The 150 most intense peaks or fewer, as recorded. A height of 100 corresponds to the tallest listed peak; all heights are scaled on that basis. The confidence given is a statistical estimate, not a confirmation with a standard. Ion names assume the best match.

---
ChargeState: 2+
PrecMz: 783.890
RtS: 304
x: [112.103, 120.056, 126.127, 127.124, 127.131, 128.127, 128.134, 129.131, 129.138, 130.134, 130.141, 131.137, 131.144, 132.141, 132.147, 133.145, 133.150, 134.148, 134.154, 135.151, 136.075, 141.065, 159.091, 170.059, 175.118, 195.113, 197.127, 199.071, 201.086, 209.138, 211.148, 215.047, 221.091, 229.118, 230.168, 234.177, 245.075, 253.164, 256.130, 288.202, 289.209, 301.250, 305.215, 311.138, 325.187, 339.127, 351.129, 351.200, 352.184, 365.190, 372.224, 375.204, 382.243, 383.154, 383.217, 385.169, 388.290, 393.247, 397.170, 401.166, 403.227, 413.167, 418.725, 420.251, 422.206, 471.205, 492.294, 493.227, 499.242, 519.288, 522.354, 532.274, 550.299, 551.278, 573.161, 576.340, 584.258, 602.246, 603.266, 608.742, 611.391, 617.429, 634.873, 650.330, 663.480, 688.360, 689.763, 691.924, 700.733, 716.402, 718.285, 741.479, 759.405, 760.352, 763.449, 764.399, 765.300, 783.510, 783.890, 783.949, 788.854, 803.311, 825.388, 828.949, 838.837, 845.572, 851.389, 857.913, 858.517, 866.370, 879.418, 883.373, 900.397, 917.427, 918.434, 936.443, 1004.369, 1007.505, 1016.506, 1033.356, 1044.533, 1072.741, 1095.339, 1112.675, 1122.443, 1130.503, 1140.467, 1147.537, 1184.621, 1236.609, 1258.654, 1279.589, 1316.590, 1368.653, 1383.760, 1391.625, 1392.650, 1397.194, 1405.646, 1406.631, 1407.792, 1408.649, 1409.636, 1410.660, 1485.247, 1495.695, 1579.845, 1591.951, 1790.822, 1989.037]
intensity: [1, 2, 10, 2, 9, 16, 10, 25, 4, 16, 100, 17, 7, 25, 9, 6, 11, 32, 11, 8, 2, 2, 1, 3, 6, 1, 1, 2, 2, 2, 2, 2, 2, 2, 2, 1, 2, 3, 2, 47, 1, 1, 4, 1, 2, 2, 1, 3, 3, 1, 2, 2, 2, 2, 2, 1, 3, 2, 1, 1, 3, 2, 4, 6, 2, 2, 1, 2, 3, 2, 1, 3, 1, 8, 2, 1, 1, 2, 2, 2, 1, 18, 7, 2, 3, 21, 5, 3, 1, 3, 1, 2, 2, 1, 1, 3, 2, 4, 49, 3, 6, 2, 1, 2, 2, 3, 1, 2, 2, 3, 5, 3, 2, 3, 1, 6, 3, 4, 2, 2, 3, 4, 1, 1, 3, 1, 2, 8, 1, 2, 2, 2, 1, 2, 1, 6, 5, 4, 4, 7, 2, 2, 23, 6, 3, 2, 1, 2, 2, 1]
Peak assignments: 175.118 y1 | 288.202 y2 | 403.227 y3 | 532.274 y4 | 688.360 y6 | 917.427 y8 | 1016.506 y9 | 1147.537 y10 | 551.278 b2 | 764.399 b4 | 879.418 b5 | 936.443 b6 | 1279.589 b9 | 1392.650 b10 | 900.397 y8-NH3 | 1130.503 y10-NH3 | 783.890 prec 2+ | 401.166 internal-DGVE | 305.215 intact tag | 126.127 tag reporter | 127.124 tag reporter | 127.131 tag reporter | 128.127 tag reporter | 128.134 tag reporter | 129.131 tag reporter | 129.138 tag reporter | 130.134 tag reporter | 130.141 tag reporter | 131.137 tag reporter | 131.144 tag reporter | 132.141 tag reporter | 132.147 tag reporter | 133.145 tag reporter | 133.150 tag reporter | 134.148 tag reporter | 134.154 tag reporter | 135.151 tag reporter | 918.434 y8 M+1
Top candidate: [TMTpro]-DMVNDGVEDLR - 0.99
Modifications: a TMTpro tag on the N-terminus
Molecular formula: C58[13C]7H108N16[15N]2O24S
Bond coverage: 10 of 10
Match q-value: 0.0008
From protein: Glutathione S-transferase P (GSTP1, P09211)
Protein's organism: Homo sapiens
Neutral mass: 1565.765 Da
Specificity: one end was not made by the enzyme

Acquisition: The material is from Homo sapiens. Sample conditions: run type: fraction series; material: spinal cord tissue; extract: high-pH reversed-phase peptide fraction; fraction: 23. Digestion was done with trypsin. The instrument was Orbitrap Astral, and the fragmentation method was HCD.